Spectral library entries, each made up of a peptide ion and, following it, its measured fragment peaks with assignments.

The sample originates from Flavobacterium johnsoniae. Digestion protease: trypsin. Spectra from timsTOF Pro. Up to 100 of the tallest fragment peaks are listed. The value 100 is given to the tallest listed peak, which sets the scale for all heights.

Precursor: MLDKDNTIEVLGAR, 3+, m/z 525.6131
```
| 245.133 | 6 | [b2]
| 247.182 | 7 |
| 282.142 | 7 |
| 303.178 | 12 | [y3]
| 305.178 | 6 |
| 326.118 | 4 |
| 339.069 | 4 |
| 343.205 | 7 |
| 359.156 | 8 | [int DKD]
| 369.143 | 4 |
| 370.212 | 4 |
| 381.219 | 5 |
| 385.202 | 5 |
| 397.715 | 5 |
| 399.235 | 4 | [y4-NH3]
| 401.685 | 6 |
| 413.123 | 6 |
| 416.260 | 17 | [y4]
| 417.253 | 5 |
| 418.263 | 7 |
| 419.180 | 3 |
| 421.713 | 5 |
| 425.765 | 6 |
| 426.248 | 5 |
| 434.170 | 4 |
| 443.228 | 6 |
| 444.225 | 8 |
| 451.194 | 5 |
| 453.228 | 8 |
| 484.254 | 7 |
| 513.260 | 5 |
| 515.303 | 2 |
| 515.331 | 43 | [y5]
| 517.254 | 5 |
| 520.290 | 2 |
| 530.235 | 8 |
| 530.752 | 4 | [b9^2]
| 539.213 | 4 |
| 546.248 | 3 |
| 568.807 | 5 |
| 571.291 | 6 |
| 577.283 | 5 |
| 585.266 | 4 | [b5-H2O]
| 603.277 | 5 | [b5]
| 608.344 | 5 | [y11^2]
| 612.279 | 4 |
| 626.375 | 4 |
| 627.359 | 4 |
| 628.374 | 3 |
| 629.296 | 5 |
| 642.304 | 6 |
| 644.184 | 2 |
| 644.372 | 100 | [y6]
| 656.837 | 7 |
| 665.853 | 13 | [y12^2]
| 670.293 | 4 |
| 670.326 | 4 |
| 670.843 | 4 |
| 681.346 | 2 |
| 682.823 | 6 |
| 687.328 | 3 |
| 698.298 | 4 |
| 699.328 | 3 |
| 700.300 | 4 | [b6-NH3]
| 712.319 | 5 |
| 713.890 | 9 | [y13-NH3^2]
| 717.319 | 6 | [b6]
| 722.898 | 4 |
| 723.901 | 10 |
| 737.386 | 5 |
| 739.456 | 3 | [y7-H2O]
| 740.446 | 3 |
| 745.881 | 7 |
| 754.416 | 3 |
| 756.323 | 2 |
| 757.458 | 9 | [y7]
| 768.298 | 4 |
| 773.336 | 3 |
| 773.430 | 3 |
| 776.386 | 6 |
| 777.922 | 5 |
| 782.353 | 9 |
| 784.344 | 3 |
| 790.373 | 3 | [a7]
| 800.358 | 38 | [b7-H2O]
| 800.395 | 4 |
| 801.381 | 3 |
| 817.396 | 3 |
| 818.371 | 21 | [b7]
| 819.372 | 30 |
| 819.407 | 3 |
| 915.463 | 2 |
| 929.448 | 4 |
| 933.484 | 4 |
| 976.554 | 3 |
| 1014.499 | 3 |
| 1042.488 | 9 | [b9-H2O]
| 1043.472 | 3 | [b9-NH3]
| 1087.576 | 2 | [y10]
| 1160.577 | 3 |
```
Assignment confidence: secure, 99%

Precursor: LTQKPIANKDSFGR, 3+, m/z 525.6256
```
| 216.131 | 25 |
| 222.124 | 14 |
| 226.119 | 10 |
| 233.094 | 10 |
| 234.144 | 12 |
| 243.144 | 15 |
| 244.127 | 15 |
| 258.614 | 13 |
| 279.142 | 19 |
| 282.155 | 17 |
| 309.150 | 13 |
| 316.149 | 10 |
| 327.164 | 33 |
| 341.185 | 13 |
| 349.166 | 43 |
| 365.253 | 13 |
| 367.232 | 11 |
| 389.121 | 14 |
| 403.238 | 10 |
| 410.216 | 11 |
| 444.223 | 16 |
| 444.245 | 11 |
| 448.233 | 13 | [y4-H2O]
| 448.578 | 19 |
| 448.726 | 15 |
| 455.189 | 11 |
| 460.770 | 13 |
| 462.240 | 12 |
| 462.257 | 10 |
| 463.267 | 18 |
| 466.240 | 18 | [y4]
| 472.217 | 15 |
| 476.252 | 20 |
| 477.272 | 13 |
| 480.245 | 13 |
| 480.279 | 10 |
| 482.270 | 22 |
| 486.305 | 13 |
| 487.928 | 31 |
| 488.217 | 13 |
| 490.235 | 18 |
| 499.304 | 14 |
| 503.183 | 19 |
| 504.765 | 12 |
| 505.313 | 13 |
| 508.307 | 17 |
| 517.768 | 32 |
| 519.626 | 15 | [precursor-H2O^3]
| 520.290 | 11 |
| 552.794 | 74 | [y10^2]
| 561.287 | 11 |
| 563.254 | 11 | [y5-H2O]
| 563.303 | 64 |
| 568.343 | 11 | [b5]
| 573.255 | 28 |
| 575.310 | 10 |
| 580.266 | 14 |
| 581.272 | 68 | [y5]
| 581.312 | 11 |
| 607.852 | 11 |
| 608.828 | 13 |
| 613.318 | 10 |
| 616.851 | 34 | [y11^2]
| 617.344 | 17 |
| 638.412 | 12 |
| 639.374 | 14 |
| 653.335 | 12 |
| 658.351 | 12 |
| 666.355 | 12 |
| 676.408 | 11 |
| 681.429 | 11 | [b6]
| 704.367 | 17 |
| 709.365 | 29 | [y6]
| 715.430 | 17 |
| 724.321 | 11 |
| 726.363 | 59 |
| 731.402 | 20 | [y13^2]
| 732.393 | 13 |
| 732.894 | 38 |
| 743.902 | 13 |
| 747.391 | 10 |
| 754.464 | 12 |
| 775.358 | 13 |
| 783.371 | 15 |
| 795.383 | 16 |
| 801.376 | 12 |
| 802.399 | 11 |
| 813.397 | 100 |
| 813.422 | 27 |
| 819.394 | 53 |
| 824.406 | 18 |
| 825.397 | 13 |
| 825.547 | 10 |
| 867.502 | 11 |
| 891.886 | 13 |
| 895.454 | 20 |
| 906.425 | 14 |
| 921.538 | 20 |
| 1104.593 | 22 | [y10]
| 1574.855 | 65 |
```
Assignment confidence: secure, 99%

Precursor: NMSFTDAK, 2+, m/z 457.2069
```
| 218.084 | 14 |
| 218.097 | 29 | [a2]
| 246.088 | 7 | [b2]
| 288.115 | 11 |
| 299.071 | 14 |
| 320.129 | 11 |
| 333.173 | 5 | [y3]
| 358.125 | 10 |
| 364.151 | 12 | [int FTD]
| 371.194 | 12 |
| 383.163 | 8 |
| 387.134 | 14 |
| 409.187 | 11 |
| 426.199 | 13 |
| 434.228 | 16 | [y4]
| 435.200 | 10 |
| 436.030 | 6 |
| 441.183 | 12 |
| 459.272 | 5 |
| 477.196 | 10 |
| 494.229 | 5 |
| 495.198 | 7 |
| 522.225 | 6 |
| 531.186 | 5 |
| 540.191 | 6 |
| 546.251 | 10 |
| 573.261 | 11 |
| 578.189 | 5 |
| 581.294 | 58 | [y5]
| 582.679 | 2 |
| 588.365 | 11 |
| 601.214 | 10 |
| 634.287 | 5 |
| 643.227 | 11 |
| 645.233 | 6 |
| 662.213 | 3 |
| 668.328 | 100 | [y6]
| 730.338 | 7 |
| 730.419 | 12 |
| 751.362 | 7 |
| 801.363 | 8 |
| 804.427 | 10 |
| 814.483 | 11 |
| 816.364 | 6 |
```
Assignment confidence: secure, 99%

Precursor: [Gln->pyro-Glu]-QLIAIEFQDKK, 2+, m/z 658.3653
```
| 275.203 | 8 | [y2]
| 338.210 | 8 | [b3]
| 385.242 | 13 |
| 401.155 | 10 |
| 409.248 | 30 | [b4]
| 495.335 | 10 |
| 518.295 | 10 | [y4]
| 546.814 | 17 |
| 633.298 | 8 |
| 648.302 | 10 |
| 651.369 | 7 | [b6]
| 665.362 | 13 | [y5]
| 721.362 | 11 |
| 777.392 | 10 | [y6-NH3]
| 794.405 | 50 | [y6]
| 799.436 | 2 |
| 803.457 | 10 |
| 907.488 | 20 | [y7]
| 941.605 | 7 |
| 965.521 | 13 |
| 980.527 | 8 |
| 993.541 | 10 |
| 1315.727 | 100 | [precursor]
```
Assignment confidence: secure, 99%

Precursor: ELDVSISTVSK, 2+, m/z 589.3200
```
| 261.159 | 11 |
| 285.161 | 21 |
| 295.238 | 14 |
| 312.150 | 20 |
| 340.150 | 31 | [b3-H2O]
| 348.155 | 38 |
| 359.166 | 16 |
| 365.184 | 24 |
| 383.224 | 31 |
| 384.714 | 12 |
| 409.222 | 19 |
| 411.217 | 23 |
| 411.230 | 21 |
| 413.233 | 11 |
| 414.212 | 21 |
| 425.216 | 9 |
| 442.242 | 16 |
| 446.207 | 8 |
| 472.314 | 6 |
| 482.183 | 19 |
| 486.242 | 17 |
| 503.286 | 12 | [y5-H2O]
| 506.274 | 10 |
| 508.246 | 16 |
| 509.239 | 20 |
| 509.264 | 25 |
| 510.308 | 17 |
| 521.293 | 22 | [y5]
| 522.280 | 30 |
| 522.296 | 30 |
| 526.245 | 16 | [b5-H2O]
| 529.789 | 19 |
| 532.274 | 19 |
| 534.769 | 4 |
| 536.187 | 7 |
| 536.873 | 4 |
| 537.273 | 24 |
| 538.283 | 13 |
| 538.301 | 19 |
| 543.317 | 21 |
| 552.323 | 13 |
| 553.578 | 4 |
| 564.800 | 24 |
| 565.278 | 11 |
| 579.816 | 21 |
| 585.929 | 26 |
| 591.211 | 4 |
| 603.301 | 19 |
| 612.342 | 12 |
| 622.399 | 13 |
| 634.320 | 57 |
| 634.380 | 100 | [y6]
| 636.315 | 36 |
| 645.289 | 10 |
| 689.380 | 9 |
| 700.362 | 3 |
| 715.420 | 10 |
| 721.411 | 57 | [y7]
| 722.416 | 58 |
| 724.410 | 19 |
| 746.366 | 12 |
| 747.409 | 14 |
| 747.902 | 15 |
| 748.379 | 10 |
| 749.406 | 13 |
| 811.417 | 6 |
| 820.477 | 40 | [y8]
| 851.463 | 18 |
| 863.445 | 15 |
| 914.514 | 11 |
| 933.462 | 22 |
| 935.501 | 73 | [y9]
| 938.614 | 8 |
| 943.545 | 31 |
| 946.466 | 9 |
| 949.450 | 19 |
| 950.459 | 63 |
| 959.429 | 10 |
| 1013.476 | 4 |
| 1048.606 | 15 | [y10]
| 1074.503 | 10 |
| 1109.572 | 11 |
| 1163.546 | 10 |
```
Assignment confidence: secure, 99%